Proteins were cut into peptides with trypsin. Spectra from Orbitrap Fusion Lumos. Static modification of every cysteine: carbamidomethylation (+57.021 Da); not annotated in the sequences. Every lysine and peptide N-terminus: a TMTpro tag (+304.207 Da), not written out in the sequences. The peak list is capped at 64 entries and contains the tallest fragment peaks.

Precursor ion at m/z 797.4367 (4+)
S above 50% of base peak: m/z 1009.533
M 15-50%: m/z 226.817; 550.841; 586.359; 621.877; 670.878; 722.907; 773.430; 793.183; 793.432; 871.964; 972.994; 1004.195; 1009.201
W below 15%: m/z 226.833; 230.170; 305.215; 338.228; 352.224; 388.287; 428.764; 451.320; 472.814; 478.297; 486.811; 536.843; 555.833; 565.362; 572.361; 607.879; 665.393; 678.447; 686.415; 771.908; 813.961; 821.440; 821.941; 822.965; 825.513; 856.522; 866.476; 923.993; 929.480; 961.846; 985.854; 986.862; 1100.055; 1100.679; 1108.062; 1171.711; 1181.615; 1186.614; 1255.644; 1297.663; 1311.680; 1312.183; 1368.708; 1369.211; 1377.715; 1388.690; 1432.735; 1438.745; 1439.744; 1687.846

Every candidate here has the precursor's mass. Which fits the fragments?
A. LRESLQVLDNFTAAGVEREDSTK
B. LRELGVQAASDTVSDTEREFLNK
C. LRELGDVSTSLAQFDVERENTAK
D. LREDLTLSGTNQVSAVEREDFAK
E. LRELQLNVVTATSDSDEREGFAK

B
Number of matched b and y ions: 3 for A, 28 for B, 4 for C, 4 for D and 6 for E.

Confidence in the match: 99%
Peak assignments: y(1) at 451.320, y(2) at 565.362, y(3) at 678.447, y(4) at 825.513, y(6)²⁺ at 555.833, y(8)²⁺ at 670.878, y(10)²⁺ at 771.908, y(11)²⁺ at 821.440, y(12)²⁺ at 871.964, y(13)²⁺ at 929.480, y(14)²⁺ at 972.994, y(17)²⁺ at 1108.062, b(3)²⁺ at 352.224, b(6)²⁺ at 486.811, b(7) at 1100.679, b(7)²⁺ at 550.841, b(8) at 1171.711, b(8)²⁺ at 586.359, b(9)²⁺ at 621.877, b(10)²⁺ at 665.393, b(11)²⁺ at 722.907, b(12)²⁺ at 773.430, b(13)²⁺ at 822.965, b(14)²⁺ at 866.476, b(15)²⁺ at 923.993, b(19)²⁺ at 1181.615, b(21)²⁺ at 1311.680, b(22)²⁺ at 1368.708, y(9)-NH3 at 1438.745, b(3)-NH3 at 686.415, b(5)-NH3 at 856.522, b(5)-NH3²⁺ at 428.764, b(6)-NH3²⁺ at 478.297, b(13)-H2O²⁺ at 813.961, precursor-NH3⁴⁺ at 793.183, whole tag at 305.215, precursor-NH3⁴⁺ 13C at 793.432, y(11)²⁺ 13C at 821.941, b(21)²⁺ 13C at 1312.183, b(22)²⁺ 13C at 1369.211, y(9)-NH3 13C at 1439.744